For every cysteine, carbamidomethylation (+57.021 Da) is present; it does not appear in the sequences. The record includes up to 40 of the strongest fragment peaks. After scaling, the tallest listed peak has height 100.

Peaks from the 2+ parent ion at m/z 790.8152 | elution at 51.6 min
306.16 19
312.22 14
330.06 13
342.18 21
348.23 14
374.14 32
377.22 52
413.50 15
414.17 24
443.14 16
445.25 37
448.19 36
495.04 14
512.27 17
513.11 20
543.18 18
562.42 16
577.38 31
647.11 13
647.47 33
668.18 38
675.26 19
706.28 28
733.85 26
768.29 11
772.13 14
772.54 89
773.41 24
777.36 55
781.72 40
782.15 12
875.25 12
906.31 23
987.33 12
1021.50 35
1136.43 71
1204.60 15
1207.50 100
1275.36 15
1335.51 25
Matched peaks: {"y2 +MR": 306.16, "y3 +A": 377.22, "y4 +A": 448.19, "y5 +E": 577.38, "y6 +E": 706.28, "y7 +A": 777.36, "y8 +E": 906.31, "y9 +D": 1021.50, "y10 +D": 1136.43, "y11 +A": 1207.50, "y12 +Q": 1335.51, "y12^2": 668.18, "y13^2 +M": 733.85, "b3 +NMQ": 374.14, "b4 +A": 445.25, "b6 +DD": 675.26, "b8 +EA": 875.25, "b12": 1275.36, "b5-17": 543.18, "b9-17": 987.33, "p-18^2": 781.72}
Possible sequences: {"NMQADDEAEEAAMR": "99%"}
Elemental formula: C60H97N19O27S2
Bonds covered: 12 of 13
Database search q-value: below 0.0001
Protein: Uncharacterized protein (AB1Y20_013909, A0AB34IEI7)
Stretches of unproven order: M13-R14

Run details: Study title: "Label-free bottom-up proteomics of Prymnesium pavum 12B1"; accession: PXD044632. The sample is from Prymnesium parvum. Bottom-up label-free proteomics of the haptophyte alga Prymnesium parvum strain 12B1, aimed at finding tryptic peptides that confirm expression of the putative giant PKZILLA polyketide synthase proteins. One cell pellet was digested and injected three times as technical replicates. Sample details: strain: 12B1; material: lyophilized cell pellet; extract: tryptic peptides (urea/SDS lysate). Proteins were proteolysed with trypsin. Fragment spectra were generated by CID and measured on Orbitrap Fusion. Fragment tolerance: 0.5 m/z.